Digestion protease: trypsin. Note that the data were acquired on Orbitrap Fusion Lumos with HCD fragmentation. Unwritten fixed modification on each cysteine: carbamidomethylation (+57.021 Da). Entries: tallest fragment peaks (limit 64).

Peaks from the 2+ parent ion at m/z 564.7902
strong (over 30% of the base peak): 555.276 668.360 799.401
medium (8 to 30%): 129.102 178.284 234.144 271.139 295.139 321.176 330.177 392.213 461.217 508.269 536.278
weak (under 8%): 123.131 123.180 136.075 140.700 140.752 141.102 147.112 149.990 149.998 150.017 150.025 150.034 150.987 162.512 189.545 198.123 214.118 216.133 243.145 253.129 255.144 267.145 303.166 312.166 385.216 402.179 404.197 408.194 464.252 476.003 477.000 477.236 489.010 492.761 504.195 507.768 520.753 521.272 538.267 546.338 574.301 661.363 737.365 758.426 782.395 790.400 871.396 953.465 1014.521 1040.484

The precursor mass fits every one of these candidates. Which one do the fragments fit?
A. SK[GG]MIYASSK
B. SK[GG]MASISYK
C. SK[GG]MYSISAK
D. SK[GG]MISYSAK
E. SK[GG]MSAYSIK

A, peptide SK[GG]MIYASSK.

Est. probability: 0.99
Ion assignments: 129.102 = y1-H2O; 136.075 = immonium Y; 147.112 = y1; 216.133 = y2-H2O; 234.144 = y2; 303.166 = y3-H2O; 312.166 = b2-H2O; 321.176 = y3; 330.177 = b2; 392.213 = y4; 408.194 = int(MIY); 461.217 = b3; 521.272 = y8 2+; 555.276 = y5; 574.301 = b4; 668.360 = y6; 737.365 = b5; 799.401 = y7